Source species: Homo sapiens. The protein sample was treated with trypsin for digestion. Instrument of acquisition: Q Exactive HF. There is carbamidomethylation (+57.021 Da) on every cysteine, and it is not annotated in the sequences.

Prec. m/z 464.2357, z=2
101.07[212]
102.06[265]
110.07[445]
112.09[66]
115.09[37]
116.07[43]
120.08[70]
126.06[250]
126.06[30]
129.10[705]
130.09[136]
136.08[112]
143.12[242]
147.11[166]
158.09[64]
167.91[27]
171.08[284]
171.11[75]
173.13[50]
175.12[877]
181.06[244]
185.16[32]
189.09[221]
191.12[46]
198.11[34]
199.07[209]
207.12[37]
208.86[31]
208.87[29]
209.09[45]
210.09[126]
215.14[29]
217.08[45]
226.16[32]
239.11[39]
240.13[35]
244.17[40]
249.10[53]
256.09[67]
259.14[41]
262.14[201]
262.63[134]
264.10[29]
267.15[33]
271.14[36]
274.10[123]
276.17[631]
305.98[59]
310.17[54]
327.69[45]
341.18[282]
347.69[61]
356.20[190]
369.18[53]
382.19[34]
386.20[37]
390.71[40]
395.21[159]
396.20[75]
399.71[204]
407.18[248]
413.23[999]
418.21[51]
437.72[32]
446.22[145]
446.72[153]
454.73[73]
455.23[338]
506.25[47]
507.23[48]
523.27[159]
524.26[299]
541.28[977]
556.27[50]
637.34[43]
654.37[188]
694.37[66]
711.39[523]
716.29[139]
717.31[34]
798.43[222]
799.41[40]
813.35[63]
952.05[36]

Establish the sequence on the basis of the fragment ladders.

Precursor record: m/z 464.2357 | charge 2+ | neutral mass 926.457 Da.

y ladder, starting at 19.018 for water plus a proton, read from the C-terminus:
y1 175.12: +156.10 = R
y2 276.17: +101.05 = T
y3 413.23: +137.06 = H
y4 541.28: +128.05 = Q
y5 654.37: +113.09 = L/I
y6 711.39: +57.02 = G
y7 798.43: +87.04 = S
Mass difference, last y ion to MH+: 129.03 = E

b ions read from the N-terminal end; the starting point is a proton (1.007):
b2 217.08: +216.07 = a mass that would fit D + T, or E + S
b3 274.10: +57.02 = G

The assignment is ESGLQHTR, and calculation gives its mass as 926.457 Da. Note that the steps do not separate L from I.

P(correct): 99%
Labelled peaks: 101.07 -> Q immonium; 102.06 -> a1; 110.07 -> H immonium; 112.09 -> R-NH3 immonium; 143.12 -> int(GL-CO); 158.09 -> y1-NH3; 171.11 -> int(GL); 175.12 -> y1; 189.09 -> a2; 199.07 -> b2-H2O; 217.08 -> b2; 239.11 -> int(HT); 256.09 -> b3-H2O; 259.14 -> y2-NH3; 262.14 -> y4-H2O++; 262.63 -> y4-NH3++; 271.14 -> y4++; 274.10 -> b3; 276.17 -> y2; 327.69 -> y5++; 347.69 -> y6-NH3++; 356.20 -> y6++; 369.18 -> b4-H2O; 386.20 -> int(SGLQ); 390.71 -> y7-H2O++; 395.21 -> y3-H2O; 396.20 -> y3-NH3; 399.71 -> y7++; 413.23 -> y3; 455.23 -> precursor-H2O++; 523.27 -> y4-H2O; 524.26 -> y4-NH3; 541.28 -> y4; 637.34 -> y5-NH3; 654.37 -> y5; 694.37 -> y6-NH3; 711.39 -> y6; 798.43 -> y7